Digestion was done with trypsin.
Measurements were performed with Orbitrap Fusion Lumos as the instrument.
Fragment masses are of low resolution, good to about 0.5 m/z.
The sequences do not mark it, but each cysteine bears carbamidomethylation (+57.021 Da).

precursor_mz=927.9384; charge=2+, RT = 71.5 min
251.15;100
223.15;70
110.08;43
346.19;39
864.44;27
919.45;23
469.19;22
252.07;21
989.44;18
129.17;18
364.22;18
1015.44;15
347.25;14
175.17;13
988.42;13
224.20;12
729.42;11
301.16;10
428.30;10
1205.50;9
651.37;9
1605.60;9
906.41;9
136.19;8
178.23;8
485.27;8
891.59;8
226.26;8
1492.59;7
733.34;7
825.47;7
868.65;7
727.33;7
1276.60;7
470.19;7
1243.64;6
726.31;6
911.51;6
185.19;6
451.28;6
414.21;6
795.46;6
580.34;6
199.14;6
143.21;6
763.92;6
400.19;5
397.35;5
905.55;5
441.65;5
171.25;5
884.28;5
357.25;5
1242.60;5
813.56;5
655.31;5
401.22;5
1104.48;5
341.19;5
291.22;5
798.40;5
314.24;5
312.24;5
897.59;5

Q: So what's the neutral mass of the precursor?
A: The expression (m/z − 1.00728) × 2 evaluates to 1853.862 Da.

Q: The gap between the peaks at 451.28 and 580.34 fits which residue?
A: A residue mass of 129.04, that of glutamate (E), matches the observed gap of 129.06.

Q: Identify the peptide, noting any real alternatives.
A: HLISEATDYVAADYMR
Conf.: 99%

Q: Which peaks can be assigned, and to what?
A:
| m/z | ion |
|---|---|
| 136.19 | imm Y |
| 175.17 | y1 |
| 223.15 | a2 |
| 251.15 | b2 |
| 346.19 | b3-H2O |
| 364.22 | b3 |
| 451.28 | b4 |
| 469.19 | y3 |
| 470.19 | y3 iso1 |
| 580.34 | b5 |
| 651.37 | b6 |
| 655.31 | y5 |
| 726.31 | y6 |
| 825.47 | y7 |
| 988.42 | y8 |
| 1243.64 | a12 |

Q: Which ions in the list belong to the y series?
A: y1, y3, y5, y6, y7 and y8.

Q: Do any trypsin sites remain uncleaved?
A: No missed sites.